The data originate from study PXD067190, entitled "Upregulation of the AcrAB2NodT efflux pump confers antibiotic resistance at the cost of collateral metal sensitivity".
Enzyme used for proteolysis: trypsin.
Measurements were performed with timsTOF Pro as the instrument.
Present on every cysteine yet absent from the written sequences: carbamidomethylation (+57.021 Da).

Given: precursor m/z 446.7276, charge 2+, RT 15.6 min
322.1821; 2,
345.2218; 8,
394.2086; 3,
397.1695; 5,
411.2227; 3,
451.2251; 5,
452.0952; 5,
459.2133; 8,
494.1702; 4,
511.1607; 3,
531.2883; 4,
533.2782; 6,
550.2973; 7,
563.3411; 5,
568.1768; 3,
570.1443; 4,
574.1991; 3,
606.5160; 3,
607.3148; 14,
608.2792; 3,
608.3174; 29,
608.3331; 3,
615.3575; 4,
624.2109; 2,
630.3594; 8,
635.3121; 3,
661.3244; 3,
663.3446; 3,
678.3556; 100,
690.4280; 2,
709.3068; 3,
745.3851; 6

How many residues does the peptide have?
Residues: 8.

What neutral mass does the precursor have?
891.441 Da, which is the difference m/z − 1.00728 multiplied by 2.

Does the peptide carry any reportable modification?
No, none.

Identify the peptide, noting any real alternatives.
1) DVAGVEFR (prob. 0.99)

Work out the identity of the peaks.
y2 (322.1821); y3 (451.2251); y4 (550.2973); y5 (607.3148); y6 (678.3556); y4-17 (533.2782); y6-17 (661.3244)

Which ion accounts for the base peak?
That's y6 at m/z 678.3556, in other words the last 6 residues (AGVEFR), charge 1+.

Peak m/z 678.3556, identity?
m/z 678.3556 represents y6, namely the last 6 residues (AGVEFR), charge 1+.